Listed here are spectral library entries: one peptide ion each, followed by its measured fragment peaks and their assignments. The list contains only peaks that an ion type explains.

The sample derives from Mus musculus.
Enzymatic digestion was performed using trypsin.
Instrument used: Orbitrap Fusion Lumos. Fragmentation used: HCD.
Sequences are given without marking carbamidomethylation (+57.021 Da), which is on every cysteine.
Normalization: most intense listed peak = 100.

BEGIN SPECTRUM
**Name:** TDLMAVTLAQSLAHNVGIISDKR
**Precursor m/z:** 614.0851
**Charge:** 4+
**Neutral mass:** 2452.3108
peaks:
171.1117		17 int(AV)
175.1183		37 y1
187.1429		26 int(TL-CO)
189.0859		32 a2
201.1225		22 int(VT)
203.0842		18 int(MA)
215.1402		15 int(TL)
216.0979		14 int(QS)
217.0816		57 b2
245.1326		14 int(LM)
272.1606		16 int(AVT)
303.2138		77 y2
330.1651		46 b3
605.3303		18 y11++
705.3936		34 y13++
760.9017		24 y14-NH3++
769.4207		20 y14++
804.9448		100 y15++
861.4824		40 y16++
912.0090		85 y17++
997.0590		21 y19++
1001.5770		31 y9
1138.6292		26 y10
1209.6721		20 y11
END SPECTRUM
Probability: 99%

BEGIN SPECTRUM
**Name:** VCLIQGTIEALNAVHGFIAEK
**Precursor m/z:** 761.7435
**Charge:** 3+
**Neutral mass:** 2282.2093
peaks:
177.1020		19 int(GF-CO)
205.0963		17 int(GF)
228.1328		31 int(LN)
232.1101		20 a2
260.1059		100 b2
373.1904		75 b3
664.3665		34 y6
801.4230		45 y7
835.4574		43 y16++
890.4563		17 y17-H2O++
890.9684		37 y17-NH3++
899.4706		18 y17++
900.4888		23 y8
1085.5751		46 b10
1198.6396		27 b11
1269.6901		34 y12
1398.7189		21 y13
END SPECTRUM
Probability: 99%

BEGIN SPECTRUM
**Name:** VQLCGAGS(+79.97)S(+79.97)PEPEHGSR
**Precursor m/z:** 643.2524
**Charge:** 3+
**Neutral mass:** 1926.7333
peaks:
175.1187		18 y1
211.1073		33 b2-NH3
228.1340		96 b2
274.1214		12 int(LC)
289.0976		9 int(CGA)
319.1722		29 y3
331.1458		11 int(LCG)
341.2184		15 b3
341.6672		24 y6++
454.7149		15 y8++
456.2315		27 y4
489.2267		13 y9-H3PO4++
601.2343		20 y11-H3PO4++
665.2664		33 y13-H3PO4++
682.3286		100 y6
745.2760		13 y14-H3PO4++
801.8239		17 y15-H3PO4++
908.4214		45 y8
END SPECTRUM
Probability: 99%

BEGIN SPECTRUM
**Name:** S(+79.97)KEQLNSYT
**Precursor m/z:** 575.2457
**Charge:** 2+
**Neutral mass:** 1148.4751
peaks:
120.0653		26 y1
136.0756		100 imm(Y)
198.1235		11 b2-H3PO4
202.0822		5 int(NS)
223.1077		20 int(SY-CO)
251.1026		6 int(SY)
265.1185		12 y2-H2O
283.1290		16 y2
327.1666		20 b3-H3PO4
341.6802		5 b6-H3PO4++
352.1506		11 y3-H2O
385.1959		16 b7-H3PO4++
434.1856		5 b7++
455.2251		11 b4-H3PO4
466.1940		4 y4-H2O
553.2027		5 b4
568.3091		23 b5-H3PO4
682.3511		15 b6-H3PO4
769.3831		27 b7-H3PO4
849.3488		8 b7-H2O
867.3605		6 b7
932.4438		8 b8-H3PO4
END SPECTRUM
Probability: 99%